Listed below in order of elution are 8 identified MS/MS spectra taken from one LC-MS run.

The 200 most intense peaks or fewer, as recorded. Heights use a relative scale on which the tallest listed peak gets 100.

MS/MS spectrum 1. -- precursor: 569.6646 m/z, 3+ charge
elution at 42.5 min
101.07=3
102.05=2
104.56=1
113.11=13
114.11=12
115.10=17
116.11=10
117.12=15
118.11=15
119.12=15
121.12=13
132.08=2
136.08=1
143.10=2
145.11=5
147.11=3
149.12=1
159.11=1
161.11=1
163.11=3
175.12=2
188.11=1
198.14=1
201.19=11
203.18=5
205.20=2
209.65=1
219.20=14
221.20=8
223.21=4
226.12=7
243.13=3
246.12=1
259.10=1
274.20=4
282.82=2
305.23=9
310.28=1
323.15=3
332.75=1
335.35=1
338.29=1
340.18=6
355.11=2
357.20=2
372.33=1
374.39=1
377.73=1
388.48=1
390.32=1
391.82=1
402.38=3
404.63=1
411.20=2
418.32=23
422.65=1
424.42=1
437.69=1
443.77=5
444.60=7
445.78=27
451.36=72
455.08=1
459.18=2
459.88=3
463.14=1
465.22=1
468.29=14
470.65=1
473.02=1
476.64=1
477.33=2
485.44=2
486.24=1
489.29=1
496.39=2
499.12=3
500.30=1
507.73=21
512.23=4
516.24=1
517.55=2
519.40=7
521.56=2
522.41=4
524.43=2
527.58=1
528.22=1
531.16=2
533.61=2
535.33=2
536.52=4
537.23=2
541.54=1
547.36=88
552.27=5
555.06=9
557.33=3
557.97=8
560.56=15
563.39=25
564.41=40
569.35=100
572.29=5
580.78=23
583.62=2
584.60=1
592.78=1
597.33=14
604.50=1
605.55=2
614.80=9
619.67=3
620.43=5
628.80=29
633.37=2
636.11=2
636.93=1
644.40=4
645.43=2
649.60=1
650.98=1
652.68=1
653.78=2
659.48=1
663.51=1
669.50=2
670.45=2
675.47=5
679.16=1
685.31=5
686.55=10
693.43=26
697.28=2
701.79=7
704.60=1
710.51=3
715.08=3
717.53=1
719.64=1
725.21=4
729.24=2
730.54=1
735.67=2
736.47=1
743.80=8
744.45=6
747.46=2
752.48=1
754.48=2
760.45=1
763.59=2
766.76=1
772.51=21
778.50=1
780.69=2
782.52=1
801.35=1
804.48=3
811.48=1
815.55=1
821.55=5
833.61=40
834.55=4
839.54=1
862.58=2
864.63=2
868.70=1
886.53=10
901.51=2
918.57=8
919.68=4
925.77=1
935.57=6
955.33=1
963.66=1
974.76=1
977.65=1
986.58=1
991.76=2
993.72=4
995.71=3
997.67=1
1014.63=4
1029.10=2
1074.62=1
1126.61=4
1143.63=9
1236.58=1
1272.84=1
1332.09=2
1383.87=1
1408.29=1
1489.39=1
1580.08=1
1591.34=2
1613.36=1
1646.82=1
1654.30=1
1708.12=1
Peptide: (itraq8)-LEPQNQEIK(itraq8)
Conf.: 0.98
Peak annotations:
- y2++, 282.82
- b1, 418.32
- b5++, 443.77
- y1, 451.36
- y5++, 468.29
- b6++, 507.73
- a2, 519.40
- b2, 547.36
- b7-H2O++, 563.39
- y2, 564.41
- y7++, 580.78
- b8++, 628.80
- b3, 644.40
- y3-H2O, 675.47
- y3, 693.43
- b4-H2O, 754.48
- b4, 772.51
- y4-NH3, 804.48
- y4, 821.55
- b5, 886.53
- y5-NH3, 918.57
- y5-NH3 isotope, 919.68
- y5, 935.57
- b6, 1014.63
- b7-NH3, 1126.61
- b7, 1143.63

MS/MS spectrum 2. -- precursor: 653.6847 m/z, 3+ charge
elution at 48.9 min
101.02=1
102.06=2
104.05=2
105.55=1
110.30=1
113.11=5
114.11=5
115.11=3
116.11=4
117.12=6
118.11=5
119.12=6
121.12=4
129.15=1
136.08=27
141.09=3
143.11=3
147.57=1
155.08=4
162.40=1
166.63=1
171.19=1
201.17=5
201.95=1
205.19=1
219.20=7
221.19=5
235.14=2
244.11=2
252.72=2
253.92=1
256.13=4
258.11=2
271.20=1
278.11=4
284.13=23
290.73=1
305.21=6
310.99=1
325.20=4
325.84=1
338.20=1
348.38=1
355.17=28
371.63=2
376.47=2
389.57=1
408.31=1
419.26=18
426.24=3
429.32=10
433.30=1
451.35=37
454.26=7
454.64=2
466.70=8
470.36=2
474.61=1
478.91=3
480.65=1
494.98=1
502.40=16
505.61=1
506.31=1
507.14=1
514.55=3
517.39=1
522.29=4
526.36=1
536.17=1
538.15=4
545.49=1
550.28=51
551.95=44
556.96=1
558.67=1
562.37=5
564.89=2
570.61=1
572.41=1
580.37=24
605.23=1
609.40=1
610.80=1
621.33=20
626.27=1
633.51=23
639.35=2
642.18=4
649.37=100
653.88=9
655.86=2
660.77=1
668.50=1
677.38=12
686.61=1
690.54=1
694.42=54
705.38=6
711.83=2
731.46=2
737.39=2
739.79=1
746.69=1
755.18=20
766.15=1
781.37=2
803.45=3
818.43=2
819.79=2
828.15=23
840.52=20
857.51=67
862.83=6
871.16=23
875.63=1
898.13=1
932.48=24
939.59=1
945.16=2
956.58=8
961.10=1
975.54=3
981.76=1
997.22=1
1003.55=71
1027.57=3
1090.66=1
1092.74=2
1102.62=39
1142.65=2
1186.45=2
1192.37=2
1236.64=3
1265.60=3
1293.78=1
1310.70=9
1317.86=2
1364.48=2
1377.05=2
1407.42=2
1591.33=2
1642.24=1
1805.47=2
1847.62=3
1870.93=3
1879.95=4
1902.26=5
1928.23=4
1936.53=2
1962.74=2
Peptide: (itraq8)-NMVPGEAVYNEK(itraq8)
Conf.: 0.99
Peak annotations:
- immonium Y, 136.08
- b1, 419.26
- y4++, 429.32
- y1, 451.35
- b6++, 466.70
- y5++, 478.91
- b7++, 502.40
- y6++, 514.55
- a2, 522.29
- b2, 550.28
- b8++, 551.95
- y2-H2O, 562.37
- y2, 580.37
- a3, 621.33
- b9++, 633.51
- b3, 649.37
- y9++, 655.86
- y3-NH3, 677.38
- y3, 694.42
- y10++, 705.38
- b11++, 755.18
- b5, 803.45
- y4-NH3, 840.52
- y4, 857.51
- b6, 932.48
- y5, 956.58
- b7, 1003.55
- y6, 1027.57
- b8, 1102.62
- b9, 1265.60
- y9, 1310.70

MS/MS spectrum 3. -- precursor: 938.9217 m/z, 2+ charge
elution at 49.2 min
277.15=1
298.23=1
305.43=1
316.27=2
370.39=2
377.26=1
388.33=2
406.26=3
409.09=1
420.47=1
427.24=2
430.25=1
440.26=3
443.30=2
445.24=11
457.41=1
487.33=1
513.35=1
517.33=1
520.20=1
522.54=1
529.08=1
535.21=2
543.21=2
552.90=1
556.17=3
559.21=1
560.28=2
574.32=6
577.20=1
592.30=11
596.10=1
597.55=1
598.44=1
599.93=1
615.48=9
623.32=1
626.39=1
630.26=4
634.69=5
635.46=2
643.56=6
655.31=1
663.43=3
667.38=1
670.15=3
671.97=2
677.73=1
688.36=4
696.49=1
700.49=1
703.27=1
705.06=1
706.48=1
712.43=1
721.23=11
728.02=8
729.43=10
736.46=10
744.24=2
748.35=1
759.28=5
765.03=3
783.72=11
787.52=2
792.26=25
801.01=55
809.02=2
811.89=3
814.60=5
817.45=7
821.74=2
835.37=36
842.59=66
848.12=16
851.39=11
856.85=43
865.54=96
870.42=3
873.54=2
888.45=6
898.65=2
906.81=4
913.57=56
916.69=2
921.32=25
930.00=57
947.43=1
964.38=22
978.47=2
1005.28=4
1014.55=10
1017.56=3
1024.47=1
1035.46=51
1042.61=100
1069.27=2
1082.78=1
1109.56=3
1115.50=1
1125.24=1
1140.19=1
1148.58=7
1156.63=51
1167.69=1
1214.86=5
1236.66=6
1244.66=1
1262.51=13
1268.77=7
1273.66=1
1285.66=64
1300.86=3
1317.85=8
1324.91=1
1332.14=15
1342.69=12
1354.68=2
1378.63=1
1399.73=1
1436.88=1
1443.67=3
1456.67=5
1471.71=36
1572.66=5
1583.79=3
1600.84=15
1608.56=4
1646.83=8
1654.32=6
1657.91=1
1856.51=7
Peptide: (itraq8)-YFNIAENEGEEEE
Conf.: 0.99
Peak annotations:
- y3-H2O, 388.33
- y3, 406.26
- a1, 440.26
- y5-H2O, 574.32
- y5, 592.30
- b2, 615.48
- y6, 721.23
- b3, 729.43
- a4, 814.60
- y7-H2O, 817.45
- y7, 835.37
- b4, 842.59
- b5, 913.57
- precursor-H2O++, 930.00
- y8, 964.38
- a6, 1014.55
- y9-H2O, 1017.56
- y9, 1035.46
- b6, 1042.61
- y10, 1148.58
- b7, 1156.63
- y11, 1262.51
- b8-NH3, 1268.77
- b8, 1285.66
- b9, 1342.69
- a10, 1443.67
- b10, 1471.71
- b11-NH3, 1583.79
- b11, 1600.84

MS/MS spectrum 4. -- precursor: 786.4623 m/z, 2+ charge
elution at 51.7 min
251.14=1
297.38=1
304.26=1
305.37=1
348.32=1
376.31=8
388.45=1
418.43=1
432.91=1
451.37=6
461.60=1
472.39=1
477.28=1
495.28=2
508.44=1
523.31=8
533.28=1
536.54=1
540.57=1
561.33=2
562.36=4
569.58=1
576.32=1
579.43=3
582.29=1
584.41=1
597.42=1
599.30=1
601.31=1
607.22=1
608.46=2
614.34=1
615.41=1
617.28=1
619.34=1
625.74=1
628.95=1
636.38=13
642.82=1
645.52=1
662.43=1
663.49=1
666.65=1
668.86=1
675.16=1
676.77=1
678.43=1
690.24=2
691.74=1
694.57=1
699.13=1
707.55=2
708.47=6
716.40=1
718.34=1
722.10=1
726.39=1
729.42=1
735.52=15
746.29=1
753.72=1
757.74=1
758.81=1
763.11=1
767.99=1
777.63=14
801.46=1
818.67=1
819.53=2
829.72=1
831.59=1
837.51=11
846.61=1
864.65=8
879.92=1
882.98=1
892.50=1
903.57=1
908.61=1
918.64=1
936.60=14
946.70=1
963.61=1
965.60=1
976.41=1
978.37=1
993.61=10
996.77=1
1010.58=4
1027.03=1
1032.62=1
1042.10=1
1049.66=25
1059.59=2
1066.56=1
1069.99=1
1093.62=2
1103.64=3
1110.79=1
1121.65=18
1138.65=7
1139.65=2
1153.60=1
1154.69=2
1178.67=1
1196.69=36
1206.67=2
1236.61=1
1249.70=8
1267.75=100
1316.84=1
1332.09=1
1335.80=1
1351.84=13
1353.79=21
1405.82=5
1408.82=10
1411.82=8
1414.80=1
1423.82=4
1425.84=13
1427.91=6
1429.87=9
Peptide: (itraq8)-AFLVEEQK(itraq8)
Conf.: 0.99
Peak annotations:
- b1, 376.31
- y1, 451.37
- a2, 495.28
- b2, 523.31
- y2-NH3, 562.36
- y2, 579.43
- a3, 608.46
- b3, 636.38
- a4, 707.55
- y3, 708.47
- b4, 735.52
- precursor-H2O++, 777.63
- y4-H2O, 819.53
- y4, 837.51
- b5, 864.65
- y5, 936.60
- b6, 993.61
- y6, 1049.66
- b7-H2O, 1103.64
- b7, 1121.65
- y7, 1196.69

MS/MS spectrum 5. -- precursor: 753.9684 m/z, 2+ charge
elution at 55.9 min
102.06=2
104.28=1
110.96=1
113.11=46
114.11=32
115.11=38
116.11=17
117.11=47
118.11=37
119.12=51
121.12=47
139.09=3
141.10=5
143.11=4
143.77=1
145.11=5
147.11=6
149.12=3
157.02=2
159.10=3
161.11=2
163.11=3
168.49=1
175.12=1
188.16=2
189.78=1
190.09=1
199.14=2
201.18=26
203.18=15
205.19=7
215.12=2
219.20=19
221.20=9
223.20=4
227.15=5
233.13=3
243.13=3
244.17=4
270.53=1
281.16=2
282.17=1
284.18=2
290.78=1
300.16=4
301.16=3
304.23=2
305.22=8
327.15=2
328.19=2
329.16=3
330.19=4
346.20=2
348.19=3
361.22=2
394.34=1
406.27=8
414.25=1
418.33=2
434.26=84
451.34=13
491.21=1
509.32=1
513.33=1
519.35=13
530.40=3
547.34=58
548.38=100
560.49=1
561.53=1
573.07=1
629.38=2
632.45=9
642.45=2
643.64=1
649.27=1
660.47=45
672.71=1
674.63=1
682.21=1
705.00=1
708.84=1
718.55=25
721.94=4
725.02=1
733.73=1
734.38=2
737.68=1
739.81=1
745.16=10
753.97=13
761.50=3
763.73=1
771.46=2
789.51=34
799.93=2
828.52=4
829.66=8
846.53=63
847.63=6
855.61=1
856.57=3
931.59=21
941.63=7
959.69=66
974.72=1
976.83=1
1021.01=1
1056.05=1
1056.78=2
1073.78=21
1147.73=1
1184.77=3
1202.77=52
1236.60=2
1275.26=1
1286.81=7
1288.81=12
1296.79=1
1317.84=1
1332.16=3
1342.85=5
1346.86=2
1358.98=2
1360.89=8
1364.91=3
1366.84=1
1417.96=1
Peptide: (itraq8)-ELIEGLPK(itraq8)
Conf.: 0.98
Peak annotations:
- a1, 406.27
- b1, 434.26
- y1, 451.34
- a2, 519.35
- b2, 547.34
- y2, 548.38
- a3, 632.45
- b3-H2O, 642.45
- b3-H2O isotope, 643.64
- b3, 660.47
- y4, 718.55
- precursor-H2O++, 745.16
- a4, 761.50
- b4, 789.51
- b5-H2O, 828.52
- b5, 846.53
- a6, 931.59
- b6-H2O, 941.63
- b6, 959.69
- y7, 1073.78

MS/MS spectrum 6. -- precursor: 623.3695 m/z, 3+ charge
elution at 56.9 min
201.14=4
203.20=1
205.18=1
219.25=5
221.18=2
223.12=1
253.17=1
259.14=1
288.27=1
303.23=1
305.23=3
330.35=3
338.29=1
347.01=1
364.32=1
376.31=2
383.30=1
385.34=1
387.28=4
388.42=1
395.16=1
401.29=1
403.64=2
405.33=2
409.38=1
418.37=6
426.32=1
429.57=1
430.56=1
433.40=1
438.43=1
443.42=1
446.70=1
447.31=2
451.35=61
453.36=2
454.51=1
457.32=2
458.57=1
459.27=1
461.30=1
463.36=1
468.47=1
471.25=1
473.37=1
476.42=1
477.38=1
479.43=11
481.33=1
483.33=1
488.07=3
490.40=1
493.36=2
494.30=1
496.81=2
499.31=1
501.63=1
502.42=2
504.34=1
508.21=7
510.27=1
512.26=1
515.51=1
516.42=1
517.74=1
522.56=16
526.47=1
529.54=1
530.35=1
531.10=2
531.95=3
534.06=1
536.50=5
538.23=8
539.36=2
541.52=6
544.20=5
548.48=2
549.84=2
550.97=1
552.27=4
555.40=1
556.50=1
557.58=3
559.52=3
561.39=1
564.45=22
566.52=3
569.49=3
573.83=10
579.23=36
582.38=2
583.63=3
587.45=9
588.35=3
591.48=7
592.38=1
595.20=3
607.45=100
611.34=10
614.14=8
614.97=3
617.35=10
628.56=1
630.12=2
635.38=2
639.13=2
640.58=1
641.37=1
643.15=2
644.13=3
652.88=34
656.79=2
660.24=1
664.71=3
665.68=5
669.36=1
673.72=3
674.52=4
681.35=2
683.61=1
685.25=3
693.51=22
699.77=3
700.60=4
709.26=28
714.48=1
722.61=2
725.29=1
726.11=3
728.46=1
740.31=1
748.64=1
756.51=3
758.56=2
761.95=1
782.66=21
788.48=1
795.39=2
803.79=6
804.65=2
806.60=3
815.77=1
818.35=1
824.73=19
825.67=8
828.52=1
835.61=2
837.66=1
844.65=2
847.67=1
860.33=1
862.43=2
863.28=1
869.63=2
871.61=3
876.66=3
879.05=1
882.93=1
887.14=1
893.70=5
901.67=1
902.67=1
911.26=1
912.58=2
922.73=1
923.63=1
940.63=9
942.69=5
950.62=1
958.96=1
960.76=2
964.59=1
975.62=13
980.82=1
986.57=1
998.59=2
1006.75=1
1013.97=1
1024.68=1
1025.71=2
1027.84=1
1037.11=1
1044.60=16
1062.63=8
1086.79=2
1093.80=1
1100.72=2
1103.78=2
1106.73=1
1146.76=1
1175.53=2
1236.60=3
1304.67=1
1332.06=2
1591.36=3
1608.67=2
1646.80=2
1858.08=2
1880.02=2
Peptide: (itraq8)-LNNETVSIELK(itraq8)
Conf.: 0.99
Peak annotations:
- b1, 418.37
- y5++, 447.31
- y1, 451.35
- b6-H2O++, 479.43
- b7++, 531.95
- y2, 564.45
- b8-H2O++, 579.23
- precursor-H2O+++, 617.35
- b9++, 652.88
- y3, 693.51
- b10-H2O++, 700.60
- b10++, 709.26
- y10++, 726.11
- y4, 806.60
- y5, 893.70
- b6, 975.62
- b7-H2O, 1044.60
- b7, 1062.63

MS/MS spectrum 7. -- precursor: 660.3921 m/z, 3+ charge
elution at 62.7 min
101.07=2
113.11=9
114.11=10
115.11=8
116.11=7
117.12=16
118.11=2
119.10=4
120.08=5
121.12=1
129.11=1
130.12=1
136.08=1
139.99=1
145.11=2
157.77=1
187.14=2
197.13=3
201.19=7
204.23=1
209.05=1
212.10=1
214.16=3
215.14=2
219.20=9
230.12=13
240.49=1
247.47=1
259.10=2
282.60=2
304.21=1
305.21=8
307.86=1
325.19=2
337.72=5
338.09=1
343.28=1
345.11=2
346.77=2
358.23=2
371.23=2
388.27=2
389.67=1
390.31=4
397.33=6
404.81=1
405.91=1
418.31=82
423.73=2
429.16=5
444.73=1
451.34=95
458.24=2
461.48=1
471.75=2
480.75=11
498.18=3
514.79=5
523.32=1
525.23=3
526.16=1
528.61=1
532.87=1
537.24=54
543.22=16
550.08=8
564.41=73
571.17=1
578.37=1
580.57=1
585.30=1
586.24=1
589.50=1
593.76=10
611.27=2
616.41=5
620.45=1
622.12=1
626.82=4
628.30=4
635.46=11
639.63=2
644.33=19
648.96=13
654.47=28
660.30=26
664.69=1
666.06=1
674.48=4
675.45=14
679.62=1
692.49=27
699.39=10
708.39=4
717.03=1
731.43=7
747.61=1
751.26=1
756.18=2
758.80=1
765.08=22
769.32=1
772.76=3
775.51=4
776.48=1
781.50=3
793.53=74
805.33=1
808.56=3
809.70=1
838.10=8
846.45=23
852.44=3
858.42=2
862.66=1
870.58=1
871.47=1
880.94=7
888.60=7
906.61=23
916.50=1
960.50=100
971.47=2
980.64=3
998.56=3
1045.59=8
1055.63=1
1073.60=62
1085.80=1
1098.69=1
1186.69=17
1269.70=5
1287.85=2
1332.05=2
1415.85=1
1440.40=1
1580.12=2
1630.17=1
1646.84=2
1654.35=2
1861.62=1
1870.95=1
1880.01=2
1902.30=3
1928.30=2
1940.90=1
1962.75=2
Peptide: (itraq8)-LPTDDNLLTQIK(itraq8)
Conf.: 0.99
Peak annotations:
- a1, 390.31
- y4++, 397.33
- b1, 418.31
- y1, 451.34
- b6-H2O++, 471.75
- b6++, 480.75
- b7++, 537.24
- y2, 564.41
- b8++, 593.76
- b3, 616.41
- b9-H2O++, 635.46
- b9++, 644.33
- precursor-H2O+++, 654.47
- y3-H2O, 674.48
- y3-NH3, 675.45
- y3, 692.49
- b10-H2O++, 699.39
- b10++, 708.39
- b4, 731.43
- b11-H2O++, 756.18
- b11++, 765.08
- y4-H2O, 775.51
- y4-H2O isotope, 776.48
- y11++, 781.50
- y4, 793.53
- b5, 846.45
- y5-H2O, 888.60
- y5, 906.61
- b6, 960.50
- a7, 1045.59
- b7, 1073.60
- b8, 1186.69
- b9-H2O, 1269.70

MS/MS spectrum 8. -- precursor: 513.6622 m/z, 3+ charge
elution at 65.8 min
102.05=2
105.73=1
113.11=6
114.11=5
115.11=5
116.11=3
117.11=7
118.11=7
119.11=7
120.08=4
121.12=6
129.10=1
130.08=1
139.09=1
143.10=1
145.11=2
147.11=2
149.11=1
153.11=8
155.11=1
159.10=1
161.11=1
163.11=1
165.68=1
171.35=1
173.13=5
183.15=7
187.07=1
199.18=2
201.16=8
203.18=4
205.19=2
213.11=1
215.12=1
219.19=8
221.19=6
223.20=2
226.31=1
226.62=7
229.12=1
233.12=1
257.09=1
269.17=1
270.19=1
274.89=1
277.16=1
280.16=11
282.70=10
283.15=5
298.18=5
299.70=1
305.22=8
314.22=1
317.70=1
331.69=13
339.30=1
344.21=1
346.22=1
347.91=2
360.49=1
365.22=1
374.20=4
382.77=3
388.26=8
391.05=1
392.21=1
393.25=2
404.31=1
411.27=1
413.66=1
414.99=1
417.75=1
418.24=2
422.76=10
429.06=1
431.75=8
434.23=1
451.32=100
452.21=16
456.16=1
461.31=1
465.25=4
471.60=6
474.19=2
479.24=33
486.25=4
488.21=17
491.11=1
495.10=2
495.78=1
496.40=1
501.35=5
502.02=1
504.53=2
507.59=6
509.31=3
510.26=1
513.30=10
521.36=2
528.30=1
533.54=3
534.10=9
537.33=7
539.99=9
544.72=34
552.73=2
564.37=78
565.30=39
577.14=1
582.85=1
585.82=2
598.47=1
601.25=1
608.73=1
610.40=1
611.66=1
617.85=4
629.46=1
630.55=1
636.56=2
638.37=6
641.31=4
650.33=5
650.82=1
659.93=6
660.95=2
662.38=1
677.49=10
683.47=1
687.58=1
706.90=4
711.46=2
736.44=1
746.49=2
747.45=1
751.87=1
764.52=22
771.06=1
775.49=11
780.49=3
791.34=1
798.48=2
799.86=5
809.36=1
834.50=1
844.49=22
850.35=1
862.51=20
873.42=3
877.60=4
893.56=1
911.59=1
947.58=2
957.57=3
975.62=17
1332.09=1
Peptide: (itraq8)-M(ox)LPLSLLK(itraq8)
Conf.: 0.99
Peak annotations:
- y2++, 282.70
- b3++, 331.69
- y4++, 382.77
- b4++, 388.26
- b5-H2O++, 422.76
- b5++, 431.75
- y1, 451.32
- b6++ or y6++, 488.21
- a2, 537.33
- y7++ or b7++, 544.72
- y2, 564.37
- y3, 677.49
- y4-H2O, 746.49
- y4-H2O isotope, 747.45
- y4, 764.52
- b4, 775.49
- b5-H2O, 844.49
- b5, 862.51
- y5, 877.60
- b6, 975.62

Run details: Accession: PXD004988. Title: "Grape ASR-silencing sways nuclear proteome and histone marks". Sample origin: Vitis vinifera. Experimental condition: strain: 41B embryogenic cell line; material: nuclei of embryogenic suspension cells; medium: half-strength MS medium with glycerol, maltose and naphthoxyacetic acid; extract: NaCl fraction (nucleosolic proteins); itraq mix: wild type (4 channels) and VvMSA-RNAi (4 channels). Proteins were proteolysed with trypsin. Acquired on LTQ Orbitrap Velos. Expect fragment mass errors of up to 0.5 m/z.